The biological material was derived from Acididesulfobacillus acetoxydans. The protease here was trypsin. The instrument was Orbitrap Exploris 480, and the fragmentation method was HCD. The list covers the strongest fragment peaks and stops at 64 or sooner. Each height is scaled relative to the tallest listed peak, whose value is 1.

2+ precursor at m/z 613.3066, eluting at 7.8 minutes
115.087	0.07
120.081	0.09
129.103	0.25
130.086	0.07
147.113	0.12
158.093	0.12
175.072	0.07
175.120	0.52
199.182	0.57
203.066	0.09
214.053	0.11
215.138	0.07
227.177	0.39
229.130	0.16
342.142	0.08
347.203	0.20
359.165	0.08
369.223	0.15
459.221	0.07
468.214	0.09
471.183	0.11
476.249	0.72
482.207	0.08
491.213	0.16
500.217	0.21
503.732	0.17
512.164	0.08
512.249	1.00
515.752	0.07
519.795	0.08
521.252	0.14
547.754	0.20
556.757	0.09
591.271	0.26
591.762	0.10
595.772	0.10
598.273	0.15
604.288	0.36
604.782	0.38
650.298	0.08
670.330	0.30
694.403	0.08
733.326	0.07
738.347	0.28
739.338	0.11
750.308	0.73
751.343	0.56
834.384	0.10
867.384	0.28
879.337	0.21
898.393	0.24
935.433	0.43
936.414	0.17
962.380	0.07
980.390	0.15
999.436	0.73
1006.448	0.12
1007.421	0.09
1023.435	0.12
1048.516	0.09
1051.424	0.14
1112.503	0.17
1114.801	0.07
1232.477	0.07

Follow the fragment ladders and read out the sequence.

Precursor neutral mass is 1224.599 Da (m/z 613.3066, charge state 2+).

The y series goes from the C-terminus, and its starting value is water plus a proton (19.018):
y1 147.113: +128.095 = K
y? 521.252: +374.139 = a gap (residues unknown)
y? 650.298: +129.046 = E
y? 751.343: +101.045 = T
y? 898.393: +147.050 = M(+15.99)
y? 999.436: +101.043 = T
y? 1112.503: +113.067 = L/I
Between the last y ion and the whole peptide (MH+): 113.10 = L/I

These singly charged ions give only part of the sequence: LLTM(ox)TE[374.139 Da]K. Leu and Ile weigh the same, so both are written L.

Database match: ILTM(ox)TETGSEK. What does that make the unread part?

TGSE accounts for the 374.139 gap (calc. 374.144).
Whole peptide: calculated 1224.591 Da, measured 1224.599.

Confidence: secure
What each peak is:
y1-18: 129.103
y1-17: 130.086
y1: 147.113
a2: 199.182
b2: 227.177
y9-18(2+): 491.213
y9(2+): 500.217
y5: 521.252
y10-18(2+): 547.754
y10(2+): 556.757
precursor-18(2+): 604.288
precursor-17(2+): 604.782
y6: 650.298
y7-18: 733.326
y7: 751.343
y8-64: 834.384
y8: 898.393
y9-64: 935.433
y9: 999.436
y10-64: 1048.516
y10: 1112.503
Apparently also in the isolation window: SDREFDETAR/2 at m/z 613.28, with y1 175.120, b2 203.066, y3 347.203, b3 359.165, y5 591.271, b6 750.308, y7 867.384, b8 980.390, b9 1051.424